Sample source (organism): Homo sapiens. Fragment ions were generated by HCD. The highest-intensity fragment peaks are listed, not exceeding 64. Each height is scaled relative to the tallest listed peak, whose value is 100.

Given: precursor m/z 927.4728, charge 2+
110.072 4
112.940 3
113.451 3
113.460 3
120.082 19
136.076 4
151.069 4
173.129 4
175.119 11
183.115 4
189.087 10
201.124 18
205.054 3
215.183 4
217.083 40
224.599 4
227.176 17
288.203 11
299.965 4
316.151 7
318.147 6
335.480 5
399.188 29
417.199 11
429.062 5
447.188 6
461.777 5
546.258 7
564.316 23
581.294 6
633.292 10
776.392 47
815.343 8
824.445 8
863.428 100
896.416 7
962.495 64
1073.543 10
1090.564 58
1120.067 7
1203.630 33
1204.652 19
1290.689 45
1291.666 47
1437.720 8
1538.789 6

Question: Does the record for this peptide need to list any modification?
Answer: No, none.

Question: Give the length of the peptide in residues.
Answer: Length: 16 residues.

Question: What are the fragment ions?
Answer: 175.12 (y1) | 288.20 (y2) | 564.32 (y4) | 776.39 (y6) | 863.43 (y7) | 962.50 (y8) | 1090.56 (y9) | 1203.63 (y10) | 1538.79 (y13) | 217.08 (b2) | 316.15 (b3) | 417.20 (b4) | 399.19 (b4-H2O) | 546.26 (b5-H2O) | 633.29 (b6-H2O) | 189.09 (a2) | 173.13 (internal VT-CO) | 183.12 (internal VT-H2O) | 201.12 (internal VT) | 447.19 (internal SPDF) | 120.08 (imm(F))

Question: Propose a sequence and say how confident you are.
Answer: {"SEVTFSLQVSPDFELR": "high"}

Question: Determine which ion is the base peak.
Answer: The peak at m/z 863.428 is y7: the last 7 residues (SPDFELR), charge 1+.

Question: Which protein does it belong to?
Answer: Protein DDI1 homolog 1 (DDI1, Q8WTU0), residues 13 to 28.

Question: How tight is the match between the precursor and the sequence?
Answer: From the calculated m/z, 927.4676, an error of +5.6 ppm follows.

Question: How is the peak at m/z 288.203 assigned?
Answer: The ion y2 accounts for m/z 288.203: the last 2 residues (LR), charge 1+.